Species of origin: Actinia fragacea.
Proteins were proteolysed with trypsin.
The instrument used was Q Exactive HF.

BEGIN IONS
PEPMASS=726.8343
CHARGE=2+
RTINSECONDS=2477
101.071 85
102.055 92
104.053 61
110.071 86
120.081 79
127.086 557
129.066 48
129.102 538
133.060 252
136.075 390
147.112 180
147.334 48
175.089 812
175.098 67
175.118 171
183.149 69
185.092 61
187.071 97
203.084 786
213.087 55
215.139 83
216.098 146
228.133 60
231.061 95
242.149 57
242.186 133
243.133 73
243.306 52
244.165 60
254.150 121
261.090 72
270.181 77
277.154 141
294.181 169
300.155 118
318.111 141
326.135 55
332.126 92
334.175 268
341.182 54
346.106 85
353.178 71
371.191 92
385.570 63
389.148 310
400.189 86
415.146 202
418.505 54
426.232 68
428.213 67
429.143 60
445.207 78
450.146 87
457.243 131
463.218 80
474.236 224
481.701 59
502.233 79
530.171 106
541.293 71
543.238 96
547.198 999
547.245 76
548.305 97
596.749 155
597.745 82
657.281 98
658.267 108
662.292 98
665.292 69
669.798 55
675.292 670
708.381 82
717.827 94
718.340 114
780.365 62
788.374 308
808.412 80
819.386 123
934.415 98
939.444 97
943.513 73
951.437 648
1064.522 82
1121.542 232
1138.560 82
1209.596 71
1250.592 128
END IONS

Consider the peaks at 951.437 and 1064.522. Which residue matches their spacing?
The spacing of 113.085 matches leucine or isoleucine (L/I), whose residue mass is 113.084.

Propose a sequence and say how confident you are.
AMEGIYIKPDSDN (99%)

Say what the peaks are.
- y5, 547.20
- a2, 175.09
- b2, 203.08
- y6, 675.29
- y8, 951.44
- imm(Y), 136.08
- b4, 389.15
- y7, 788.37
- internal-GIY, 334.18
- y1, 133.06
- y10, 1121.54
- a5, 474.24
- internal-PDSD, 415.15
- internal-MEG, 318.11
- internal-IY, 277.15
- internal-IK, 242.19
- y11, 1250.59
- internal-EGI, 300.16
- y6-NH3, 658.27
- y5-NH3, 530.17
- y8-NH3, 934.42
- y6-H2O, 657.28
- internal-EG, 187.07
- y2-NH3, 231.06
- p-H2O 2+, 717.83
- b3, 332.13
- imm(E), 102.06
- y4, 450.15
- y9, 1064.52
- internal-EGIY, 463.22
- b5, 502.23
- internal-ME, 261.09
- b6, 665.29
- internal-KPDS, 428.21
- internal-PD-CO, 185.09
- imm(M), 104.05
- internal-PD, 213.09
- internal-KPD, 341.18